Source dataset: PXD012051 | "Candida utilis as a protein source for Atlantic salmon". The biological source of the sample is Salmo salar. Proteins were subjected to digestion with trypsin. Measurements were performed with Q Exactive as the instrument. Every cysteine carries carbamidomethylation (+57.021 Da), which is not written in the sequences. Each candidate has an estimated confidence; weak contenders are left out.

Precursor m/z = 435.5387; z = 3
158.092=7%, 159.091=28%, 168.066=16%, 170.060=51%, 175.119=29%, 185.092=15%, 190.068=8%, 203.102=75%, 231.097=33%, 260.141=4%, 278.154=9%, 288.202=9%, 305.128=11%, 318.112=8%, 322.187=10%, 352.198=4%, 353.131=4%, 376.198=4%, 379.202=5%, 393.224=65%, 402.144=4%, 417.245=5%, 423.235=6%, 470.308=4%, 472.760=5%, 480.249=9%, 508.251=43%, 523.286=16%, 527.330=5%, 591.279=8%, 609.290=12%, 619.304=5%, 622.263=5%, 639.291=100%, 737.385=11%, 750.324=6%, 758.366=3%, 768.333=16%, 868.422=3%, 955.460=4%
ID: WYSMKETTMK (0.90)
PTMs: none
Elemental formula: C58H89N13O17S2
Precursor error: +0.1 ppm
Share of listed intensity explained: 14%
Cleavages seen: 7 of 9
Precursor neutral mass: 1303.594 Da
Residues the ladder does not order: W1-Y2, M9-K10
Identified fragments: 159.091: Imm-W; 609.290: y5+; 737.385: y6+; 278.154: y2+; 480.249: y4+; 591.279: y5-H2O+; 379.202: y3+; 260.141: y2-H2O+; 955.460: y8+; 868.422: y7+